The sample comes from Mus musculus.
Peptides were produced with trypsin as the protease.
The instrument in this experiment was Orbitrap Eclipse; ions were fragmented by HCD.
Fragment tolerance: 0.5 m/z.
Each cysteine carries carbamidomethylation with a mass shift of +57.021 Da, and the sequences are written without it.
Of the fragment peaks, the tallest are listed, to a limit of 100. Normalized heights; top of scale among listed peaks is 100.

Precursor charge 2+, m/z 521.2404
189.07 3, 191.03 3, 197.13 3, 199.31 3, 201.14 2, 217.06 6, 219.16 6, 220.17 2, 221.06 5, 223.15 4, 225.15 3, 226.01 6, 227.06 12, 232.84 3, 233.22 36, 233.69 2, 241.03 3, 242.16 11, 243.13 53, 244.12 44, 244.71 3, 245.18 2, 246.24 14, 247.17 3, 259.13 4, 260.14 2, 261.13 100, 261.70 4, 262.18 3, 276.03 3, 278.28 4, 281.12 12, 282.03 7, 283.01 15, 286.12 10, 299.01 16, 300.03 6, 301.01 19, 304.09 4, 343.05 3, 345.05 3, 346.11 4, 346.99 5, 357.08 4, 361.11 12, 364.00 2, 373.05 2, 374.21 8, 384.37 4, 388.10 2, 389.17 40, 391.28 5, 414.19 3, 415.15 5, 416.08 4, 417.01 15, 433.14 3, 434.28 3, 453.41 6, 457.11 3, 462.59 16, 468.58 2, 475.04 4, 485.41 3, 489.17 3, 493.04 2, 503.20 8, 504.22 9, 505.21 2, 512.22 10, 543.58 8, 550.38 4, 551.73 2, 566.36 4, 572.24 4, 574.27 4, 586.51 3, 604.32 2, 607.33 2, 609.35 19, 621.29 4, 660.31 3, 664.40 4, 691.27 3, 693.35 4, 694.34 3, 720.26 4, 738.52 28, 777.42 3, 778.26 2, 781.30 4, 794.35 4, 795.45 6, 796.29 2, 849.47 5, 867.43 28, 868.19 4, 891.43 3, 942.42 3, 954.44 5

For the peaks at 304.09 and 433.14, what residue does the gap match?
Spacing 129.05 -> glutamate (E), residue mass 129.04.

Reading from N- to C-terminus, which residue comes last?
K = lysine.

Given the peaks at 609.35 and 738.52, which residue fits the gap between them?
Difference 129.17, in line with glutamate (E) (residue mass 129.04).

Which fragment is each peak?
246.24 (y2 +VK) | 361.11 (y3 +D) | 609.35 (y5 +FT) | 738.52 (y6 +E) | 867.43 (y7 +E) | 954.44 (y8 +S) | 304.09 (b3 +SSE) | 433.14 (b4 +E) | 849.47 (y7-H2O) | 286.12 (b3-H2O) | 415.15 (b4-H2O) | 512.22 (p-H2O++)

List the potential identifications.
SSEEFTDVK
Assignment confidence: high

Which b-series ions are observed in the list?
b3 and b4.

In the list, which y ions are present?
y2, y3, y5, y6, y7 and y8.

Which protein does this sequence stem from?
U3 small nucleolar RNA-associated protein 25 homolog (Utp25, Q8BTT6), residues 169 to 177.